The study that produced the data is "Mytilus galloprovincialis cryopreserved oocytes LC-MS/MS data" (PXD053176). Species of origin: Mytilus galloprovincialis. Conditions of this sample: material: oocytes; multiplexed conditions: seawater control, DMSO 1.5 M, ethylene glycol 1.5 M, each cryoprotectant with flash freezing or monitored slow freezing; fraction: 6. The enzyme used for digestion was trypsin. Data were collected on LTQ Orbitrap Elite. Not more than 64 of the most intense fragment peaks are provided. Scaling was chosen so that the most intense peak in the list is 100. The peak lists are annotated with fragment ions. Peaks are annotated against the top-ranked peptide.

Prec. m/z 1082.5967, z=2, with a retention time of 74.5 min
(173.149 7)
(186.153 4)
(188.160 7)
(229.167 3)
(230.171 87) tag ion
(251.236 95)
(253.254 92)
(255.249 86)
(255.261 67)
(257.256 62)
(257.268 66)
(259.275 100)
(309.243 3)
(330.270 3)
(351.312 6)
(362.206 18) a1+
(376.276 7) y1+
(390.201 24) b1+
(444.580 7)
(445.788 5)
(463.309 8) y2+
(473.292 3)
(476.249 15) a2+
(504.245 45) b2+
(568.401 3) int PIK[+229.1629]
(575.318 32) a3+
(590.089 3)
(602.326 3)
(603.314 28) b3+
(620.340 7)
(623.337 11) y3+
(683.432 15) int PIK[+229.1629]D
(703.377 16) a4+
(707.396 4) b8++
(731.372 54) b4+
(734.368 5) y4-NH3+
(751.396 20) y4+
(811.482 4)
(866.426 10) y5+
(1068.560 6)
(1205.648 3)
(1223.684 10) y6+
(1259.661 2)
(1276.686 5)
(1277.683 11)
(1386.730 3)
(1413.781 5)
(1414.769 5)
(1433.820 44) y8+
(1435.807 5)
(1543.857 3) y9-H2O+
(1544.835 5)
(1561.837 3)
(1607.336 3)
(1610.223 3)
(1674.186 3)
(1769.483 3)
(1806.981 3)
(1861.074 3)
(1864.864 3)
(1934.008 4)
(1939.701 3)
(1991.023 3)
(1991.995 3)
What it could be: {"[+229.1629]-C[+57.0215]NVQPIK[+229.1629]DQC[+57.0215]SK[+229.1629]": 0.99}
Matched intensity: 39%
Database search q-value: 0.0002
Species: Mytilus galloprovincialis